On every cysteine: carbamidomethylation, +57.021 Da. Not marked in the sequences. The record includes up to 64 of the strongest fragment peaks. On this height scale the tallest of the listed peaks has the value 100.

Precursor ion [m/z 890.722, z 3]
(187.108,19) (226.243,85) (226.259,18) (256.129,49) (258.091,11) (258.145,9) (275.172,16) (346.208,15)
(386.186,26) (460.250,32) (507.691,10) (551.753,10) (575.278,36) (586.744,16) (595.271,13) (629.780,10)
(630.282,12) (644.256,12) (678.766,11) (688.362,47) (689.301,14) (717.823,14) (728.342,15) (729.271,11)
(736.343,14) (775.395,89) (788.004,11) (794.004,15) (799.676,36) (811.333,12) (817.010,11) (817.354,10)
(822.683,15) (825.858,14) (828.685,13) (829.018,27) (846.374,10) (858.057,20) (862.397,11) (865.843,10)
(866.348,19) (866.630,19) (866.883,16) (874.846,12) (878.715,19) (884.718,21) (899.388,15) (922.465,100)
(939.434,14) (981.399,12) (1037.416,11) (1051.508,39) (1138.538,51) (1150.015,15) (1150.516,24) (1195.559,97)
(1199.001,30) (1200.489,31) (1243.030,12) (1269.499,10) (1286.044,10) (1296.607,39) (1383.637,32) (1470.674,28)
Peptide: VSSPCKS(ph)PGGYSSTGSEFSLDNAQK (90%) or VSS(ph)PCKSPGGYSSTGSEFSLDNAQK (5%)
The fragments leave the site open.
Molecular formula: C108H169N30O45PS
Theoretical neutral mass: 2669.1316 Da
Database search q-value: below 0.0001
Neutral mass: 2669.144 Da
Order taken from the database: P4-G10, Q24-K25
Fragment matches (top candidate):
| m/z | ion |
|---|---|
| 187.11 | b2 |
| 256.13 | b3-18 |
| 258.09 | internal-PC |
| 258.15 | y2-17 |
| 275.17 | y2 |
| 346.21 | y3 |
| 386.19 | internal-PCK |
| 460.25 | y4 |
| 551.75 | b11-98^2 |
| 575.28 | y5 |
| 595.27 | b12-98^2 |
| 644.26 | b12^2 |
| 678.77 | b13-18^2 |
| 688.36 | y6 |
| 689.30 | b14-98^2 |
| 717.82 | b15-98^2 |
| 728.34 | b7-98 |
| 775.40 | y7 |
| 799.68 | y22^3 |
| 825.86 | b17-98^2 |
| 828.69 | y23^3 |
| 829.02 | y23^3 iso1 |
| 858.06 | precursor-98^3 |
| 865.84 | b17-18^2 |
| 866.35 | b17-18^2 iso1 |
| 874.85 | b17^2 |
| 884.72 | precursor-18^3 |
| 899.39 | b18-98^2 |
| 922.47 | y8 |
| 939.43 | b10-98 |
| 1037.42 | b10 |
| 1051.51 | y9 |
| 1138.54 | y10 |
| 1150.02 | y22-98^2 |
| 1150.52 | y22-98^2 iso1 |
| 1195.56 | y11 |
| 1199.00 | y22^2 |
| 1200.49 | b11 |
| 1269.50 | b12-18 |
| 1286.04 | y24^2 |
| 1296.61 | y12 |
| 1383.64 | y13 |
| 1470.67 | y14 |

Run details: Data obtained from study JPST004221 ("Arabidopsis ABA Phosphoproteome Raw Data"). The sample was obtained from Arabidopsis thaliana. Sample details: strain: Col-0; genotype: wild type; material: root; treatment: abscisic acid (ABA); dose: 50 µM; time: 0 min; extract: phosphopeptide enrichment (HAMMOC). The protease here was trypsin. MS instrument: Q Exactive | fragmentation: HCD.